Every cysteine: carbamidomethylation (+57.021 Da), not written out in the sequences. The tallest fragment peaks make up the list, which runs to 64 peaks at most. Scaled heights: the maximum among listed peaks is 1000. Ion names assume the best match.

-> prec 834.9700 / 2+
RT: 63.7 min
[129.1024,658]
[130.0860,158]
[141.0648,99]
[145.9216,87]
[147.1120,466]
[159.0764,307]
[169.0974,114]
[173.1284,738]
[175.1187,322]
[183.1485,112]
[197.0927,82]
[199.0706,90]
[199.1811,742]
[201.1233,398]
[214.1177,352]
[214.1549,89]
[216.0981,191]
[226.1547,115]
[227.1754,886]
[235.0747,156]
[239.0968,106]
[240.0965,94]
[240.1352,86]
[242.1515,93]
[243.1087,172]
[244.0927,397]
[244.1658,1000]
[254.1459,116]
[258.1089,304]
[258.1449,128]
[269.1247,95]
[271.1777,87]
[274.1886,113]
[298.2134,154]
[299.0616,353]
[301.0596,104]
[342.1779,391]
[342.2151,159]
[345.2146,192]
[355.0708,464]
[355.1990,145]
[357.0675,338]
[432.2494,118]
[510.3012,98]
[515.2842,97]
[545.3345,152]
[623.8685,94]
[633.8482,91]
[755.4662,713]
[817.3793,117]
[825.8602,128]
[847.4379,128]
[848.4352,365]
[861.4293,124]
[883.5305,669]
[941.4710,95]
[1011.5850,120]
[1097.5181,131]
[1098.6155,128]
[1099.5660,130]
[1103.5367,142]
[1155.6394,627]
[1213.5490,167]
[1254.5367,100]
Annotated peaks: 147.1120 (y1) | 244.1658 (y2) | 345.2146 (y3) | 432.2494 (y4) | 545.3345 (y5) | 755.4662 (y7) | 883.5305 (y9) | 1011.5850 (y10) | 1098.6155 (y11) | 1155.6394 (y12) | 227.1754 (b2) | 298.2134 (b3) | 129.1024 (y1-H2O) | 130.0860 (y1-NH3) | 226.1547 (y2-H2O) | 199.1811 (a2)
Rank 1: LLASQGSQGAPLLSTPK selected as M+1
Confidence: 0.90
Lower-ranked matches: none found
Modifications: none
Chemical formula: C73H126N20O24
Calculated monoisotopic mass: 1666.9254 Da
Intensity explained: 44%
Bonds covered: 12 of 16
Measured neutral mass: 1667.925 Da (M+1 peak)

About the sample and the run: Sample organism: Homo sapiens. The sample: material: erythroid cells differentiated from umbilical cord blood; fraction: SCX fraction 2; method: label-free, Q Exactive. The proteins were cleaved with trypsin. The fragments were produced by HCD.